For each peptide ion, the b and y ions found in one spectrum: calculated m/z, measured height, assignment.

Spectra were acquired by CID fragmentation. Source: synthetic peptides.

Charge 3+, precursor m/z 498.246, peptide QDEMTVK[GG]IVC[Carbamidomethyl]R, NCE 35
175.119:4[y1] 217.613:2[y3^2+] 244.093:4[b2] 274.155:4[y4^2+] 335.150:33[y2] 373.135:2[b3] 395.224:100[y5^2+] 434.218:66[y3] 444.758:25[y6^2+] 473.719:12[b7^2+]
504.176:2[b4] 530.261:2[b8^2+] 547.302:77[y4] 560.802:7[y8^2+] 579.795:1[b9^2+] 605.224:4[b5] 625.323:9[y9^2+] 659.810:2[b10^2+] 682.837:4[y10^2+] 704.292:14[b6]
789.440:9[y5]

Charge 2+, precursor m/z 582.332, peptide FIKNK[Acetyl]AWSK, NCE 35
234.145:11[y2] 252.152:2[b4^2+] 261.160:6[b2] 331.187:1[y5^2+] 372.724:1[b6^2+] 388.208:1[y6^2+] 389.255:3[b3] 420.224:13[y3] 452.256:100[y7^2+] 465.763:4[b7^2+]
491.261:14[y4] 503.298:6[b4] 508.798:23[y8^2+] 509.279:3[b8^2+] 661.367:13[y5] 673.403:7[b5] 744.440:11[b6] 775.410:69[y6] 903.505:62[y7] 930.520:16[b7]
1016.589:3[y8] 1017.552:11[b8]

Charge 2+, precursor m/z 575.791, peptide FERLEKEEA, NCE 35
219.098:3[y2] 277.118:4[b2] 348.140:2[y3] 402.224:10[b6^2+] 433.219:9[b3] 437.735:24[y7^2+] 466.745:40[b7^2+] 476.235:15[y4] 502.256:3[y8^2+] 531.267:100[b8^2+]
546.303:11[b4] 605.278:4[y5] 675.346:43[b5] 718.362:4[y6] 803.441:46[b6] 874.463:5[y7] 932.484:28[b7]